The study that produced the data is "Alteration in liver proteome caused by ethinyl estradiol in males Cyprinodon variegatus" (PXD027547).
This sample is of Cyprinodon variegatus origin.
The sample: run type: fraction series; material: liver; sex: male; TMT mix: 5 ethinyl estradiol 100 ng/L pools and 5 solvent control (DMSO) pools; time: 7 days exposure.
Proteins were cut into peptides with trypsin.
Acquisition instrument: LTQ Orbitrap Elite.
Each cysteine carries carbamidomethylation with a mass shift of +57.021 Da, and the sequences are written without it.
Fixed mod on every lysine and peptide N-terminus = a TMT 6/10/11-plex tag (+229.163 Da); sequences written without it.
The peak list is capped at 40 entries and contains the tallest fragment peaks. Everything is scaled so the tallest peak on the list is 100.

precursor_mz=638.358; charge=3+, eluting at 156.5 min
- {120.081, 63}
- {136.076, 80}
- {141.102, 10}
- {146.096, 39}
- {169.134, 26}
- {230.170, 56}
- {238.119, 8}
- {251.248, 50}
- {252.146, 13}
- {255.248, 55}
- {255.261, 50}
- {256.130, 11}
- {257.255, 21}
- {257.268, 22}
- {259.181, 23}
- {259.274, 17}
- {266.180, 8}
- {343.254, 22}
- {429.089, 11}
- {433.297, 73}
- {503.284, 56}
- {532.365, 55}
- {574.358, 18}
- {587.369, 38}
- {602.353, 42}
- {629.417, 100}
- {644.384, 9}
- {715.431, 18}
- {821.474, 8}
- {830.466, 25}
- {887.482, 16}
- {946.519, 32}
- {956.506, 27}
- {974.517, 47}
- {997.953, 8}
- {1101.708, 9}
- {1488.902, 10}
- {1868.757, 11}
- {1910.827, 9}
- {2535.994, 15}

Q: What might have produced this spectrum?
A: LCVLDGSYFPVGK - 99%

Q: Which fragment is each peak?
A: 120.08 is imm. F, 136.08 is imm. Y, 230.17 is whole tag, 343.25 is b1+, 433.30 is y2+, 503.28 is b2+, 532.37 is y3+, 574.36 is a3+, 602.35 is b3+, 629.42 is y4+, 715.43 is b4+, 830.47 is b5+, 887.48 is b6+, 946.52 is a7+, 956.51 is b7-H2O+, 974.52 is b7+

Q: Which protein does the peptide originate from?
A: Sulfurtransferase (A0A3Q2CC19), residues 27 to 39.